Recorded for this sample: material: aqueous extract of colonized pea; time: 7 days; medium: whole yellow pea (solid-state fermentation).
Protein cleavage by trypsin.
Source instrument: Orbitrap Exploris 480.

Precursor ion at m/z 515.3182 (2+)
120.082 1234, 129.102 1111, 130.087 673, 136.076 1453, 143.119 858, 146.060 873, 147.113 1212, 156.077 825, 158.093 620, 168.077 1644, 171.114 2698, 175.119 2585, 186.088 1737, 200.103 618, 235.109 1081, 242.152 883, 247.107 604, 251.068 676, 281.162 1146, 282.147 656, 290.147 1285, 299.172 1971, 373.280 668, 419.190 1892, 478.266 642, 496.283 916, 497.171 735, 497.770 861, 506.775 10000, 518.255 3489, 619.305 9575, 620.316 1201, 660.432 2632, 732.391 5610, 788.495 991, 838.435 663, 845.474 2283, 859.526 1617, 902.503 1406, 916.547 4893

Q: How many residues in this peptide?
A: It contains 10 residues.

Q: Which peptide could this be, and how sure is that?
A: IGAQSTVLLK
Estimated probability: 0.99

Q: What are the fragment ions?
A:
147.113 → y1+ +K
373.280 → y3+ +LL
660.432 → y6+ +STV
788.495 → y7+ +Q
859.526 → y8+ +A
916.547 → y9+ +G
171.114 → b2+ +IG
242.152 → b3+ +A
129.102 → y1-H2O+
130.087 → y1-NH3+
143.119 → a2+
Further peaks fit a co-eluting peptide: QGLLTVEDR (2+), giving y1+ 175.119, b2+ 186.088, y2+ 290.147, b3+ 299.172, y3+ 419.190, y4+ 518.255, y5+ 619.305, y6+ 732.391, y7+ 845.474, y8+ 902.503